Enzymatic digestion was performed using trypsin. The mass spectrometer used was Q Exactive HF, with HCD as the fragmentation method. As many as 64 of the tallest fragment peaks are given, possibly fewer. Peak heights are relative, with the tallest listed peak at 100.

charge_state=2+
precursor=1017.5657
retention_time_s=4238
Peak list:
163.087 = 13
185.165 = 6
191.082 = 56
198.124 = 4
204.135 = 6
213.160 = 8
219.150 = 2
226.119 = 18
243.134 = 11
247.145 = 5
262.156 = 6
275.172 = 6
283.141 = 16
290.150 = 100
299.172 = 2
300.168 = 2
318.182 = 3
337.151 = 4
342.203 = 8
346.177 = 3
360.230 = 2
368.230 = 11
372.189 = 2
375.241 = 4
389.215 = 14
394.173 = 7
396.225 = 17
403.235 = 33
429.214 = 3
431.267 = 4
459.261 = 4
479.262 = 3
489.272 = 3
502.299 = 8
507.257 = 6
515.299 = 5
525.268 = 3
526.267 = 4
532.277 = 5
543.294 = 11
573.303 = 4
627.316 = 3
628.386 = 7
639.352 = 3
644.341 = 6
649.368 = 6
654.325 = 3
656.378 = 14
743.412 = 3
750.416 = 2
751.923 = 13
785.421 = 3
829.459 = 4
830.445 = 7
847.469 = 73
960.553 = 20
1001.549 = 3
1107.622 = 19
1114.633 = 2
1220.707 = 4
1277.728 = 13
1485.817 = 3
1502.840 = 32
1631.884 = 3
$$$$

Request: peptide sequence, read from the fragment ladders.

Precursor at m/z 1017.5657 and 2+, hence neutral mass 2033.117 Da.

y series read C-terminus first; origin at water plus a proton (19.018):
y2 204.135: +185.117 = maybe G + K; order not shown
y3 275.172: +71.037 = A
y4 389.215: +114.043 = N
y5 502.299: +113.084 = L/I
y6 649.368: +147.069 = F
y7 750.416: +101.048 = T
y8 847.469: +97.053 = P
y9 960.553: +113.084 = L/I
y10 1107.622: +147.069 = F
y11 1220.707: +113.085 = L/I
y12 1277.728: +57.021 = G
y14 1502.840: +225.112 = maybe P + Q; order not shown
y15 1631.884: +129.044 = E
Step from the final y ion to the whole peptide (MH+): 402.24 = residues left unassigned

Reading from the N-terminal end, the b series starts at a proton (1.007):
b1 191.082: +190.075 = F with the terminal +43.01
b2 290.150: +99.068 = V
b3 403.235: +113.085 = L/I
b4 532.277: +129.042 = E

These steps get as far as [Carbamyl]-FVLE(225.112 Da)GLFLPTFLNA(185.117 Da), leaving the gaps open. Read L as L or I.

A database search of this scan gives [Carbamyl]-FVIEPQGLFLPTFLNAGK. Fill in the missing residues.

PQ accounts for the 225.112 gap (calc. 225.111).
GK accounts for the 185.117 gap (calc. 185.116).
Calculated mass 2033.099 Da; observed 2033.117 Da.

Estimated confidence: 0.90
Annotation: 290.150 -> b2, 847.469 -> y8, 191.082 -> b1, 403.235 -> b3, 1502.840 -> y14, 960.553 -> y9, 1107.622 -> y10, 226.119 -> internal PQ, 396.225 -> internal PQGL, 283.141 -> internal PQG, 656.378 -> internal PQGLFL, 389.215 -> y4, 1277.728 -> y12, 751.923 -> y14^2+, 163.087 -> a1, 543.294 -> internal PQGLF, 243.134 -> internal IE, 502.299 -> y5, 213.160 -> internal VI, 342.203 -> internal VIE, 830.445 -> y8-NH3, 204.135 -> y2, 262.156 -> a2, 649.368 -> y6, 644.341 -> internal PTFLNA, 275.172 -> y3, 185.165 -> internal VI-CO, 532.277 -> b4, 375.241 -> a3, 573.303 -> internal PTFLN, 1220.707 -> y11, 431.267 -> internal GLFL, 459.261 -> internal FLPT, 829.459 -> y8-H2O, 198.124 -> internal PQ-CO, 318.182 -> internal GLF, 1485.817 -> y14-NH3, 346.177 -> internal PTF, 743.412 -> y14-NH3^2+, 1631.884 -> y15, 750.416 -> y7, 299.172 -> internal QGL, 372.189 -> y4-NH3